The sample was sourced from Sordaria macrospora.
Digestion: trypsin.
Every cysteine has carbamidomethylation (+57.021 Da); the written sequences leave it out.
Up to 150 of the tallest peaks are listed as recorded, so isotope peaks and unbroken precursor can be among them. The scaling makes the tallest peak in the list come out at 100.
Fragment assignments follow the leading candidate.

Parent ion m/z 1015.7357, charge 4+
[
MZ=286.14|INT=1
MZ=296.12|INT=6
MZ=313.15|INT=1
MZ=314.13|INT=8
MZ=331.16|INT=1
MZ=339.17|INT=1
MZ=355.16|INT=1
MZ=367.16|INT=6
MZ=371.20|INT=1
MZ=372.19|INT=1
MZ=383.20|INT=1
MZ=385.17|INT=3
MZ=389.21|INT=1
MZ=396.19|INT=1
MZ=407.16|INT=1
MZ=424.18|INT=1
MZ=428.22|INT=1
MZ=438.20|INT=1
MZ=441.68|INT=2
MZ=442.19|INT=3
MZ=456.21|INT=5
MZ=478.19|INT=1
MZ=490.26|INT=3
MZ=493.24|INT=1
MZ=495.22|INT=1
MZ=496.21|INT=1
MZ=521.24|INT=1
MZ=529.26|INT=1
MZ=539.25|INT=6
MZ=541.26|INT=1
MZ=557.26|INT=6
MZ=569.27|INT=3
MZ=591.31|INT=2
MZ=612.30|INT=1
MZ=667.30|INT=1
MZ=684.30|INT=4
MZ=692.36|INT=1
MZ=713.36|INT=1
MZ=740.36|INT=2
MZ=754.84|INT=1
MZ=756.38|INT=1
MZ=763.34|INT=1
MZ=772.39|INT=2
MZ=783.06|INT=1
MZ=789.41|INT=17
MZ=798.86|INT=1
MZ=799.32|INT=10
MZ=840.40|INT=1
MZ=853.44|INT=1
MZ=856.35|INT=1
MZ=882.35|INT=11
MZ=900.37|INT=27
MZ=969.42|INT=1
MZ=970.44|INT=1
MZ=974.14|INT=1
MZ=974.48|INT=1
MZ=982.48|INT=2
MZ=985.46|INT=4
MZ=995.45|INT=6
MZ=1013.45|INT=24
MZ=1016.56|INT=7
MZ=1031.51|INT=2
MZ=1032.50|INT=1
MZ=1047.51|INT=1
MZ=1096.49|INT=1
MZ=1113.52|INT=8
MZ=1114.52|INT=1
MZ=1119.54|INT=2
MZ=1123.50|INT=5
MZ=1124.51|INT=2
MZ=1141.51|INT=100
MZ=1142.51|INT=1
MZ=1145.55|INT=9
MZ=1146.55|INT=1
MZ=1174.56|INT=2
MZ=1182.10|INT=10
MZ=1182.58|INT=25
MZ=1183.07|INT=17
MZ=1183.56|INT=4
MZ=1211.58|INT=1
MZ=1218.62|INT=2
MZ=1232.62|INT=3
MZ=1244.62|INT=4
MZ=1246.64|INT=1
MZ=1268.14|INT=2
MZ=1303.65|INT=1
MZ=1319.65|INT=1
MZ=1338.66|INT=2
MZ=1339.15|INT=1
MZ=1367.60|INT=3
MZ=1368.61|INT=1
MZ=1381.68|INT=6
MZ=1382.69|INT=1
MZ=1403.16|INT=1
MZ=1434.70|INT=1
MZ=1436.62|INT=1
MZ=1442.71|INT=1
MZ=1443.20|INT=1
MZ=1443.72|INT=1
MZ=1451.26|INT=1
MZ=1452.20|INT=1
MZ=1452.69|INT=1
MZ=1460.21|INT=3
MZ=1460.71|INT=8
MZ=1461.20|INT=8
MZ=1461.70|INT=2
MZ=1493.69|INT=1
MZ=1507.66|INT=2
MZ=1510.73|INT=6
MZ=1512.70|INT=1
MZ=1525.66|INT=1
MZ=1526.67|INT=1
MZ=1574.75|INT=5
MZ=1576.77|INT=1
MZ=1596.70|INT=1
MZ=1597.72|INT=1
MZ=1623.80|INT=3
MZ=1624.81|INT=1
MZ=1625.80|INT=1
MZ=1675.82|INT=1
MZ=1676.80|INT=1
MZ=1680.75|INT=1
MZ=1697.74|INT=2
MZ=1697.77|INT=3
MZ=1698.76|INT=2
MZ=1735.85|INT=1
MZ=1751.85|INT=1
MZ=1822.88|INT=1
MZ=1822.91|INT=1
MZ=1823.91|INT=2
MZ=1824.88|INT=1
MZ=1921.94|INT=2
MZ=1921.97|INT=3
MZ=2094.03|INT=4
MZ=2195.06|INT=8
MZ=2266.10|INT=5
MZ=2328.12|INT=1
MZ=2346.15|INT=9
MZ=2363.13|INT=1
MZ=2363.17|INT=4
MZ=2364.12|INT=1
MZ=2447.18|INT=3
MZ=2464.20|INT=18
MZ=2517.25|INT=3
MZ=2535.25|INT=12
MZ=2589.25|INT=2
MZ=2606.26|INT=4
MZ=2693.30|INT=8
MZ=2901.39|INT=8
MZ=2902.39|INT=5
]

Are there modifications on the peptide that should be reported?
No, there is none to report.

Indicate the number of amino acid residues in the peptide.
38 amino acid residues.

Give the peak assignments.
286.14 [int(DVA)], 296.12 [int(PES-18)], 313.15 [int(TTQ-18)], 314.13 [int(PES)], 331.16 [int(TTQ)], 355.16 [int(QPE)], 371.20 [y3-18], 372.19 [y3-17], 383.20 [b3], 385.17 [int(PESA)], 389.21 [y3], 441.68 [b8-18^2], 442.19 [int(QPES)], 456.21 [int(PESAA)], 490.26 [y4], 529.26 [int(PTTTQ)], 541.26 [int(PATGDV)], 557.26 [int(PESAAT)], 569.27 [b5], 591.31 [y5], 684.30 [b6], 692.36 [y6], 754.84 [b14-17^2], 763.34 [b14^2], 772.39 [y7-17], 789.41 [y7], 798.86 [b15^2], 799.32 [b7], 882.35 [b8-18], 900.37 [b8], 985.46 [a9], 995.45 [b9-18], 1013.45 [b9], 1031.51 [y9], 1047.51 [y19^2], 1113.52 [a10], 1114.52 [a10 iso1], 1123.50 [b32^3], 1141.51 [b10], 1142.51 [b10 iso1], 1145.55 [y10], 1146.55 [y10 iso1], 1182.10 [y22^2], 1232.62 [y23^2], 1244.62 [y11], 1268.14 [y24^2], 1303.65 [y25^2], 1338.66 [y26-17^2], 1367.60 [b12], 1368.61 [b12 iso1], 1381.68 [y12], 1382.69 [y12 iso1], 1403.16 [y27-17^2], 1436.62 [b13-18], 1460.21 [y28^2], 1460.71 [y28^2 iso1], 1493.69 [y13-17], 1507.66 [b14-18], 1510.73 [y13], 1525.66 [b14], 1526.67 [b14 iso1], 1596.70 [b15], 1623.80 [y14], 1624.81 [y14 iso1], 1625.80 [y14 iso2], 1680.75 [b16-17], 1697.77 [b16], 1698.76 [b16 iso1], 1751.85 [y15], 1822.91 [y16], 1823.91 [y16 iso1], 1921.97 [y17], 2094.03 [y19], 2195.06 [y20], 2266.10 [y21], 2346.15 [y22-17], 2363.17 [y22], 2447.18 [y23-17], 2464.20 [y23], 2517.25 [y24-18], 2535.25 [y24], 2589.25 [y25-17], 2606.26 [y25], 2693.30 [y26], 2901.39 [y28-18], 2902.39 [y28-18 iso1]

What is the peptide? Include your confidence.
{"RPEADDDTLQPESAATPATGDVAQIEHVNNQPTTTQNK": 0.99}

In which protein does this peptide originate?
UBL3-like ubiquitin domain-containing protein (SMACR_07174, A0A8S8ZSX8), residues 13 to 50.

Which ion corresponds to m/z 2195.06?
Ion: y20. m/z: 2195.06. Corresponds to the last 20 residues (TGDVAQIEHVNNQPTTTQNK), charge 1+.

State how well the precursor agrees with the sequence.
The mass error is +2.1 ppm, as the calculated m/z is 1015.7336.

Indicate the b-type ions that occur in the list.
b3, b5, b6, b7, b8, b9, b10, b12, b14, b15, b16 and b32.